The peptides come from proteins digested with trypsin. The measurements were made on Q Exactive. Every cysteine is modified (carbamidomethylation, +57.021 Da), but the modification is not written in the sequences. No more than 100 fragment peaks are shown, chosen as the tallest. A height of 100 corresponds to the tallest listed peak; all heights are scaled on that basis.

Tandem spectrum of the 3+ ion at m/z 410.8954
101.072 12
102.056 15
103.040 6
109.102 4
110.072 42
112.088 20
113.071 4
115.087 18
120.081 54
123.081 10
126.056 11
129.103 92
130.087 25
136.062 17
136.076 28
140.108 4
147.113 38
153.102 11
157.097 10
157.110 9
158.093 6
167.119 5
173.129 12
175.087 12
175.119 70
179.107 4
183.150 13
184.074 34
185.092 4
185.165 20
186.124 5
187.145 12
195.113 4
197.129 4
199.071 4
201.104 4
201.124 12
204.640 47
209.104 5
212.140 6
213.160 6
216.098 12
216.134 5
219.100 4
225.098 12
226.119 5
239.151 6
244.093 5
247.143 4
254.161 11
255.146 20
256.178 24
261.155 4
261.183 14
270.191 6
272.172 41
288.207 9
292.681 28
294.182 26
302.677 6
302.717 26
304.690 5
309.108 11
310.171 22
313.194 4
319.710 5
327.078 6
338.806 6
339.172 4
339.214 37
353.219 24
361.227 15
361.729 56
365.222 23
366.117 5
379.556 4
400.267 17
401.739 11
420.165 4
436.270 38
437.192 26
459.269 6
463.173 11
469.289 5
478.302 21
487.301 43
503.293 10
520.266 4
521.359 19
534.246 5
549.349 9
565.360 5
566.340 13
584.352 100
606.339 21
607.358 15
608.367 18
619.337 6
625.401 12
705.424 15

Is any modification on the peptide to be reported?
Yes, modified as follows: phosphorylation on T3.

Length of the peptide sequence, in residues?
It has 10 residues.

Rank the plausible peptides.
VRT[Phospho]PLPSKPR (99%)

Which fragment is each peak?
175.119 y1; 272.172 y2; 400.267 y3; 487.301 y4; 584.352 y5; 292.681 y5 2+; 256.178 b2; 437.192 b3; 219.100 b3 2+; 534.246 b4; 157.110 y1-H2O; 158.093 y1-NH3; 254.161 y2-H2O; 255.146 y2-NH3; 469.289 y4-H2O; 566.340 y5-H2O; 239.151 b2-NH3; 120.081 b2-NH3 2+; 339.214 b3-H3PO4; 420.165 b3-NH3; 436.270 b4-H3PO4; 549.349 b5-H3PO4; 520.266 b9-NH3 2+; 112.088 immonium R-NH3

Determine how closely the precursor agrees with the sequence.
Taking 410.8955 as the calculated m/z, the error equals -0.2 ppm.